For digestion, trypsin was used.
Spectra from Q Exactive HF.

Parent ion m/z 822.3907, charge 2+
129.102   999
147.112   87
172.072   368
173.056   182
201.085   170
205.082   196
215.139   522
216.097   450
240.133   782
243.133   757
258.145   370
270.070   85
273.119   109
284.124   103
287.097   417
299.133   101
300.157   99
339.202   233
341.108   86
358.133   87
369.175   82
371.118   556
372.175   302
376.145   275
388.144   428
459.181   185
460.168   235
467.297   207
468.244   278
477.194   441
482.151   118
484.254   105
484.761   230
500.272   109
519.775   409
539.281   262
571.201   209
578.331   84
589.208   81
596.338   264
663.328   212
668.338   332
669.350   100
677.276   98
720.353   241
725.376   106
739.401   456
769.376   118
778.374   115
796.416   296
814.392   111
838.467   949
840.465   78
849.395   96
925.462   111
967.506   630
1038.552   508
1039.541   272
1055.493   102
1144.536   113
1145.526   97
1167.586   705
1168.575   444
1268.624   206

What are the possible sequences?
{"IEEKPAAVEAETNGDA": 0.99}

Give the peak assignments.
172.072 internal NG, 173.056 internal GD, 201.085 internal EA, 205.082 y2, 215.139 a2, 216.097 internal TN, 240.133 internal PAA, 243.133 b2, 258.145 internal EK, 273.119 internal TNG, 287.097 internal NGD, 300.157 internal AVE, 339.202 internal PAAV, 358.133 y4-18, 372.175 b3, 376.145 y4, 388.144 internal TNGD, 459.181 y5-18, 460.168 y5-17, 468.244 internal PAAVE, 477.194 y5, 484.254 b9^2, 500.272 b4, 519.775 b10^2, 539.281 internal PAAVEA, 589.208 y6-17, 677.276 y7, 720.353 b14^2, 739.401 b7, 838.467 b8, 967.506 b9, 1038.552 b10, 1167.586 b11, 1268.624 b12

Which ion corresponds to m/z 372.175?
The signal at m/z 372.175 corresponds to b3, namely the first 3 residues (IEE), charge 1+.

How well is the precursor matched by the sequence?
Calculated m/z: 822.3916; error: -1.1 ppm.

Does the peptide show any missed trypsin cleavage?
Missed cleavages: none.